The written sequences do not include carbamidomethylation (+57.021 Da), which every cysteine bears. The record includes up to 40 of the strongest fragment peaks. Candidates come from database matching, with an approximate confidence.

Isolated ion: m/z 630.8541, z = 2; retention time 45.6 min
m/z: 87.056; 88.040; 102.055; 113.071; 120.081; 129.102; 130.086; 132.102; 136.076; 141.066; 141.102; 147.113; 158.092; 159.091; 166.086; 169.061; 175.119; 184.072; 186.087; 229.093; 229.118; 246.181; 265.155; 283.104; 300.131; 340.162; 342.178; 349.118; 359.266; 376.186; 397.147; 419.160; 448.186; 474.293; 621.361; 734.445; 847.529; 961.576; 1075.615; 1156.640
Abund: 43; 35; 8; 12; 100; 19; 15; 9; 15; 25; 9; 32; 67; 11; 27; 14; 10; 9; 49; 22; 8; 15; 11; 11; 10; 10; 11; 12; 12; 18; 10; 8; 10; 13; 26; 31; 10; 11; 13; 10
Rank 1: NANNLLFDLVK (secure, 99%)
Calculated monoisotopic mass: 1259.6874 Da; Matched intensity: 75%; Cleavages seen: 9 of 10; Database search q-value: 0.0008; Taxon: Methanothermobacter thermautotrophicus; Measured neutral mass: 1259.694 Da; Specificity: one end was not made by the enzyme; Order not fixed by the main ion series: N1-A2
Interpreted peaks: 147.113 -> y1; 246.181 -> y2; 359.266 -> y3; 474.293 -> y4; 621.361 -> y5; 734.445 -> y6; 847.529 -> y7; 961.576 -> y8; 1075.615 -> y9; 186.087 -> b2; 300.131 -> b3; 129.102 -> y1-18; 130.086 -> y1-17; 169.061 -> b2-17; 283.104 -> b3-17; 397.147 -> b4-17; 87.056 -> a1; 158.092 -> a2; 229.093 -> NN internal; 229.118 -> DL internal; 342.178 -> NNL internal; 376.186 -> LFD internal; 88.040 -> D immonium; 120.081 -> F immonium

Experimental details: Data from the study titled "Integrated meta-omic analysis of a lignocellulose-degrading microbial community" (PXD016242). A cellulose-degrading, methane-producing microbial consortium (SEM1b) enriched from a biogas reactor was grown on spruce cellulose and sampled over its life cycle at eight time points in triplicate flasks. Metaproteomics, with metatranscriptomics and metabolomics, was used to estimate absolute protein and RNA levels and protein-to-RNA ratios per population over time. Sample details: organism: SEM1b microbial consortium (Ruminiclostridium thermocellum, Coprothermobacter proteolyticus, Methanothermobacter thermautotrophicus and others); material: cells from culture; medium: spruce cellulose medium; time: 38 h. Digestion: trypsin. Instrument: Q Exactive, HCD.